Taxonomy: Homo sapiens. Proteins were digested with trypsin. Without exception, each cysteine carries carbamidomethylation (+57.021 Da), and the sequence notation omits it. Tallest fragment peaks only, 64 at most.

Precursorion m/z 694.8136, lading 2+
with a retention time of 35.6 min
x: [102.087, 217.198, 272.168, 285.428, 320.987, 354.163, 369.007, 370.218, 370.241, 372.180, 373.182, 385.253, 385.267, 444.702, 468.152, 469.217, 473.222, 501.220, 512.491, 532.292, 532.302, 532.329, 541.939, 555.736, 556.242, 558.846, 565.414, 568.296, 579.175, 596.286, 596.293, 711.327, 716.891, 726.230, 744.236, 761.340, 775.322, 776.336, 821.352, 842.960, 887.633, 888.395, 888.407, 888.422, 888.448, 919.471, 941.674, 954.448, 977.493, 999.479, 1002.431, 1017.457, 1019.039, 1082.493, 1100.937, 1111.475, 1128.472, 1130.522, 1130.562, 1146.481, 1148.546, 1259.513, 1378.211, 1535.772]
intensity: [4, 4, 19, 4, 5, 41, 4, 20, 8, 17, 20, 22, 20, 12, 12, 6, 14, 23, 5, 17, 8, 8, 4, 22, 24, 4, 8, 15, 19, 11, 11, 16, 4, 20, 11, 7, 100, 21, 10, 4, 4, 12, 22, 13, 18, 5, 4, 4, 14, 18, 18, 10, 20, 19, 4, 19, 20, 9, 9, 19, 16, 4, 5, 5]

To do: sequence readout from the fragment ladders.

Given a precursor m/z of 694.8136 and a charge of 2+, the neutral mass equals 1387.613 Da.

y ladder from the C-terminus, baseline water + proton = 19.018:
y2 272.168: +253.150 = a gap that may be P + R (this step gives no order)
y3 385.253: +113.085 = L/I
y4 532.292: +147.039 = M(+15.99)
y5 775.322: +243.030 = Y(+79.97)
y6 888.407: +113.085 = L/I
y7 1017.457: +129.050 = E
y8 1146.481: +129.024 = E
What remains between the final y ion and the whole peptide (MH+)? 242.14 = a gap that may be E + L/I, or K + N (this step gives no order)

b ladder, starting at 1.007 for a proton, read from the N-terminus:
b(n) 372.180: +371.173 = unidentified residues
b(n) 501.220: +129.040 = E

The steps fix [gap 242.14]EELY(ph)M(ox)L[gap 253.150], where a mass stands for residues that they leave open. L = Leu or Ile.

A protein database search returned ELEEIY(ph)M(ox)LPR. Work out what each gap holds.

- EL: calculated 242.127, observed 242.14
- PR: calculated 253.154, observed 253.150
Total: 1387.609 Da calculated, 1387.613 Da from the precursor.

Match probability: 0.99
Peak assignments:
272.168 → y2
354.163 → b3-H2O
372.180 → b3
385.253 → y3
444.702 → y6²⁺
473.222 → a4
501.220 → b4
532.292 → y4
596.293 → b5-H2O
711.327 → y5-CH4SO
775.322 → y5
888.407 → y6
1017.457 → y7
1082.493 → y8-CH4SO
1128.472 → y8-H2O
1146.481 → y8